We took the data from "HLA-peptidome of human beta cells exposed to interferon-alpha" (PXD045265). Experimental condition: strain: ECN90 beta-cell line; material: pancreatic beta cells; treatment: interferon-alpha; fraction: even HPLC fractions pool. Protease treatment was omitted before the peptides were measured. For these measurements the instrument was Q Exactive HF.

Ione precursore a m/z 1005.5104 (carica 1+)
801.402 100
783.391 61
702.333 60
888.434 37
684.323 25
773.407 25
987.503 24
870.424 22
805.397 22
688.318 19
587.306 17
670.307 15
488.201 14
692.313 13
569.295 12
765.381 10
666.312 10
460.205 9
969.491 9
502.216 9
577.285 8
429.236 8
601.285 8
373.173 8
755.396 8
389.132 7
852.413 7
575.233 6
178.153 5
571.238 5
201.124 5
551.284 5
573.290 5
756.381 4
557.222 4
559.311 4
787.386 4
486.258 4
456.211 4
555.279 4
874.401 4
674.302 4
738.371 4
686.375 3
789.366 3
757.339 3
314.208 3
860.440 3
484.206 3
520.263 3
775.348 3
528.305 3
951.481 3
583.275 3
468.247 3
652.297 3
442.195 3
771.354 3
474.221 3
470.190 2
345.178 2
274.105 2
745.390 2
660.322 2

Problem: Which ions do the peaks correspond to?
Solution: y5 520.263 | y6 +G 577.285 | y7 +D 692.313 | y8 +L 805.397 | b2 +SL 201.124 | b3 +L 314.208 | b4 +D 429.236 | b5 +G 486.258 | b6 +T 587.306 | b7 +D 702.333 | b8 +V 801.402 | b9 +S 888.434 | y7-H2O 674.302 | y8-H2O 787.386 | b5-H2O 468.247 | b6-H2O 569.295 | b7-H2O 684.323 | b8-H2O 783.391 | b9-H2O 870.424 | a6 559.311 | a8 773.407 | a9 860.440 | prec-H2O 987.503 | DGT internal 274.105 | GTDV internal 373.173 | DGTD internal 389.132

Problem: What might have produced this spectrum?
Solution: SLLDGTDVSV [99%]

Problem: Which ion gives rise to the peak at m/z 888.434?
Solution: The ion observed at m/z 888.434 is b9. It represents the first 9 residues (SLLDGTDVS), charge 1+.

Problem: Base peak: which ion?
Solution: m/z 801.402: b8, the first 8 residues (SLLDGTDV), charge 1+.

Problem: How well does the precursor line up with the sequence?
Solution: The error is +0.5 ppm, given a calculated m/z of 1005.5099.